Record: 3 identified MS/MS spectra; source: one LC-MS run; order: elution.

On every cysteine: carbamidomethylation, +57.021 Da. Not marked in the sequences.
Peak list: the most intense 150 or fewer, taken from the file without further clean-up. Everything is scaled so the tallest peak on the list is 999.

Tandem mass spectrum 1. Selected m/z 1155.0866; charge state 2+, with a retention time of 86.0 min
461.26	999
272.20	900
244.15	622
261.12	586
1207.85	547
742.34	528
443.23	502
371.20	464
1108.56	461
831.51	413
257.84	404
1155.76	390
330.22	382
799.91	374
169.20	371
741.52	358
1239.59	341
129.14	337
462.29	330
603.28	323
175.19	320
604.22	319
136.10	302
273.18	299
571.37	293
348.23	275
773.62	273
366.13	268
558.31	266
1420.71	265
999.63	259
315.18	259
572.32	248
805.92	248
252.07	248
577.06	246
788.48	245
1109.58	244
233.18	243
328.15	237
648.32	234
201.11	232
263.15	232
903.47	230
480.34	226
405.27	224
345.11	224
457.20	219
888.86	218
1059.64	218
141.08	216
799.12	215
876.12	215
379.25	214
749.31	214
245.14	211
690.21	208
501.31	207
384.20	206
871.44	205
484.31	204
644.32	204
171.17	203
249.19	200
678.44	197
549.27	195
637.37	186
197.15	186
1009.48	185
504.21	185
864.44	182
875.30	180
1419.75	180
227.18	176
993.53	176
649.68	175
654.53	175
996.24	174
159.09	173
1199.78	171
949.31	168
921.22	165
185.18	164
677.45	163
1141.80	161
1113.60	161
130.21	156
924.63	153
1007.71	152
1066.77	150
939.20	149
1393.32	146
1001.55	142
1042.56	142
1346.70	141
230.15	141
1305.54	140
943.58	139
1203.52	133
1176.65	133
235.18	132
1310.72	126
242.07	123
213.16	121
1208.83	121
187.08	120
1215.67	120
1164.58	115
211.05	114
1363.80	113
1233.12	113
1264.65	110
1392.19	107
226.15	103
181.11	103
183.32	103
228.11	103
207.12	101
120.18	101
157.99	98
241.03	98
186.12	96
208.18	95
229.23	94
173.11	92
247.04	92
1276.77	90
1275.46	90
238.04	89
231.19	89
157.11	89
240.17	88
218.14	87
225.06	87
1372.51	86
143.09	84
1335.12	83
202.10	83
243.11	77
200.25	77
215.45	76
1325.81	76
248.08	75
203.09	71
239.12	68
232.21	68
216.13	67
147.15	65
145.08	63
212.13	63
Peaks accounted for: 129.14 -> y1-18, 147.15 -> y1, 226.15 -> y2-18, 227.18 -> y2-17, 244.15 -> y2, 249.19 -> a2, 315.18 -> y3, 405.27 -> b3, 603.28 -> b5-18, 648.32 -> y6, 678.44 -> b6, 749.31 -> y7 or a7, 864.44 -> y8, 1203.52 -> b13, 1305.54 -> y13, 1419.75 -> y15
Best hit: YLQESGVIGGAAGELDTGLYAPK, near certain
Formula: C103H161N25O35
Theoretical neutral mass: 2308.1587 Da

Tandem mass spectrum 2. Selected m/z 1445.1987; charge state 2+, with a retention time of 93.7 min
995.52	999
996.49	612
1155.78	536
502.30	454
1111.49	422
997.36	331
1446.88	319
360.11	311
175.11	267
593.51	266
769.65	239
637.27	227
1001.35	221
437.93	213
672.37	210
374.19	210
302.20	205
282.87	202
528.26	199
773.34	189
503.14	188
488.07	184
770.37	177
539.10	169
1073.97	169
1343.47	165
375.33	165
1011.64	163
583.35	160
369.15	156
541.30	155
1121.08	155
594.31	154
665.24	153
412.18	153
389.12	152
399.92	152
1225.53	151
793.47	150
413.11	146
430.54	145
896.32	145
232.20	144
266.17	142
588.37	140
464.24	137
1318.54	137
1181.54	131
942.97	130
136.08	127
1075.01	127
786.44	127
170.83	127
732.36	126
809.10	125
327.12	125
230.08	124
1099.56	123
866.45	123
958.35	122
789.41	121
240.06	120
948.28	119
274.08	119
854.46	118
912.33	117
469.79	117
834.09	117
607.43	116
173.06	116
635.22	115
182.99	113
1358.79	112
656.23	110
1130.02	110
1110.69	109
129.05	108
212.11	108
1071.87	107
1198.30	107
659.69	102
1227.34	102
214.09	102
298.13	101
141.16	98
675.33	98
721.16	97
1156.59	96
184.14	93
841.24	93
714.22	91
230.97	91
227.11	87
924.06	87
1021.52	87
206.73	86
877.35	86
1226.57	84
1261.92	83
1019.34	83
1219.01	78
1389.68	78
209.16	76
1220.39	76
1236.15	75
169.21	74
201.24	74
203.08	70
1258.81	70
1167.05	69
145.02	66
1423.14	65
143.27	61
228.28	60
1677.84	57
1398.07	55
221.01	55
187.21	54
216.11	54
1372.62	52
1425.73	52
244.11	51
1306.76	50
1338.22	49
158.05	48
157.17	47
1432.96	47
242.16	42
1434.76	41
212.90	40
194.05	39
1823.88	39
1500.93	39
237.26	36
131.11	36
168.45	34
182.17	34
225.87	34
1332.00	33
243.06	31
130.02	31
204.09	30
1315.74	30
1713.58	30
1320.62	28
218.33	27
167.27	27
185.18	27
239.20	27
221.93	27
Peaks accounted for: 136.08 -> imm. Y, 145.02 -> a2, 157.17 -> y1-18, 158.05 -> y1-17, 173.06 -> b2, 175.11 -> y1, 244.11 -> y2-18, 274.08 -> a3, 302.20 -> b3, 488.07 -> b5, 541.30 -> b6-18, 593.51 -> y5, 656.23 -> b7-18, 769.65 -> y14(2+), 789.41 -> b8, 995.52 -> y9, 996.49 -> y9 13C, 1001.35 -> b10, 1110.69 -> y10, 1225.53 -> y11, 1226.57 -> y11 13C, 1320.62 -> y12-18
Best hit: TAEVSADDIVVHDAQIDDPAYAFALSR, near certain
Formula: C126H193N33O45
Theoretical neutral mass: 2888.3828 Da

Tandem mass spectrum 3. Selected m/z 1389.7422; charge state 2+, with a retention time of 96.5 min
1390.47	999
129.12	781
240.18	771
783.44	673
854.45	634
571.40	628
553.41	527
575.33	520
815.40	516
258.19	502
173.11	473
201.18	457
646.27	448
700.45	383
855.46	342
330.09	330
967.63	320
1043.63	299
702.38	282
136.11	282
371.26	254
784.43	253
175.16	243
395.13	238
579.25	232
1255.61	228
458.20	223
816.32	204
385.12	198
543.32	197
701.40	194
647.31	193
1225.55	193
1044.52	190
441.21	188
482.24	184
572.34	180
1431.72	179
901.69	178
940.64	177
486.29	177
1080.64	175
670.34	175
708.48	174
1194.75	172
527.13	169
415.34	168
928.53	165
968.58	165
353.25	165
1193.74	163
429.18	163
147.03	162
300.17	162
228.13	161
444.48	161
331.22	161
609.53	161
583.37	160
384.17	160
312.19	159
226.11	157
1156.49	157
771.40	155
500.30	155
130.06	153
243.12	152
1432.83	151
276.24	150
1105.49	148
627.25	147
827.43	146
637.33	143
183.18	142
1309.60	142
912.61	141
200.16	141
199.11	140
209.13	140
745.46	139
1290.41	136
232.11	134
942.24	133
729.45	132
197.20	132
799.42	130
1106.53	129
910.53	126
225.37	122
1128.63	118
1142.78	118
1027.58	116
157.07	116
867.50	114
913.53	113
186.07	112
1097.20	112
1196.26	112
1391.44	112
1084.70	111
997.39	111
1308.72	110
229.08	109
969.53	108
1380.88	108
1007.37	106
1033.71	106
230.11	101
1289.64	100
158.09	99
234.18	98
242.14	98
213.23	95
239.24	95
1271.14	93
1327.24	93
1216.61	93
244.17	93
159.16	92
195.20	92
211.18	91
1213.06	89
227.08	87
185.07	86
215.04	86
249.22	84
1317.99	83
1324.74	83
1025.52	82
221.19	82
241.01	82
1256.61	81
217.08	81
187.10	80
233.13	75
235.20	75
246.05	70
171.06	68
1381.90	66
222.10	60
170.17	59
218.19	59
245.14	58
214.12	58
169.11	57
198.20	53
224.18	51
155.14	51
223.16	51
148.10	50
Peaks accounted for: 129.12 -> y1-18, 147.03 -> y1, 173.11 -> a2, 183.18 -> b2-18, 201.18 -> b2, 258.19 -> y2-18, 276.24 -> y2, 312.19 -> b3-18, 330.09 -> b3, 371.26 -> y3-18, 441.21 -> b4-17, 458.20 -> b4, 500.30 -> y4-18, 553.41 -> b5-18, 571.40 -> b5, 572.34 -> b5 13C, 575.33 -> y5, 646.27 -> y6, 647.31 -> y6 13C, 700.45 -> b6, 701.40 -> b6 13C, 783.44 -> y7, 784.43 -> y7 13C, 815.40 -> b7, 816.32 -> b7 13C, 854.45 -> y8, 855.46 -> y8 13C, 910.53 -> b8-18, 928.53 -> b8, 967.63 -> y9, 968.58 -> y9 13C, 1025.52 -> b9-18, 1043.63 -> b9, 1044.52 -> b9 13C, 1080.64 -> y10, 1128.63 -> a10, 1193.74 -> y11, 1308.72 -> y12, 1324.74 -> b12-18, 1380.88 -> parent-18(2+)
Best hit: SIEKLEDLDLVSQDLLIAHAGELEK, near certain
Formula: C122H204N30O43
Theoretical neutral mass: 2777.4699 Da

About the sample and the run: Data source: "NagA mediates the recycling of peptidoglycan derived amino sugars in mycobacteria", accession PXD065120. Sample source (organism): Mycolicibacterium smegmatis. Experimental condition: material: whole cells; medium: Middlebrook 7H9; time: mid-exponential phase (OD600 0.8); genotype: wild type. Protein cleavage by trypsin. Which instrument? Orbitrap Fusion. Fragments were measured at unit resolution, so match them within 0.5 m/z.